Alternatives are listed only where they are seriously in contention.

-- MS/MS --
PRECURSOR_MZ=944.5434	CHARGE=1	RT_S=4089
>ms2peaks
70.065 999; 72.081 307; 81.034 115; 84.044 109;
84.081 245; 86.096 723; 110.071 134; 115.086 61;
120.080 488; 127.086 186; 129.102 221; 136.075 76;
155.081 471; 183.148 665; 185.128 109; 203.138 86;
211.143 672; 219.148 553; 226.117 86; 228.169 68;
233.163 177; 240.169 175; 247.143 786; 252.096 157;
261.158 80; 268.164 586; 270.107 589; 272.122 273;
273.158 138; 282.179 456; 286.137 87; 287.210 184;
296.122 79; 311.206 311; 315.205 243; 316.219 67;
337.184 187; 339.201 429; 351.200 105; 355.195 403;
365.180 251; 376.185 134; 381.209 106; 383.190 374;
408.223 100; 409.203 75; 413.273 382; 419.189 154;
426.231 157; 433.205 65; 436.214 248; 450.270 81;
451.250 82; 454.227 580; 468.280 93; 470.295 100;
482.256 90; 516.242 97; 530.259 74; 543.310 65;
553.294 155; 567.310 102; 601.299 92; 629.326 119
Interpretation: VFIDGPLAL - 0.98
PTMs: none; Elemental formula: C46H73N9O12; Matched intensity: 48%; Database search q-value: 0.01; Precursor neutral mass: 943.536 Da
Peak annotations: y2 at 203.138; y3 at 316.219; y4 at 413.273; y5 at 470.295; b2 at 247.143; b6 at 629.326; y2-18 at 185.128; y6-18 at 567.310; a2 at 219.148; internal-GPL at 268.164; internal-DGP at 270.107; internal-PLA at 282.179; internal-IDG at 286.137; internal-GPLA at 339.201; internal-FID at 376.185; internal-IDGP at 383.190; internal-FIDG at 433.205; imm(P) at 70.065; imm(V) at 72.081; imm(L/I) at 86.096; imm(F) at 120.080

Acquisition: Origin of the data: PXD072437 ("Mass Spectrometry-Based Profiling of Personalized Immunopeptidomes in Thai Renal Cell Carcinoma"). The biological source of the sample is Homo sapiens. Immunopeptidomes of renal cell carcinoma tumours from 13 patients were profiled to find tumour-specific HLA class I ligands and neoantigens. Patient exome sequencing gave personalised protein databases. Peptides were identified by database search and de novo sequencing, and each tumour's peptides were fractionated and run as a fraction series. Conditions of this sample: material: kidney tumour tissue; clinical group: renal cell carcinoma; extract: HLA class I immunopeptides (W6/32 immunoprecipitation); fraction: 8. Undigested sample; no protease applied. The measurements were made on Q Exactive HF.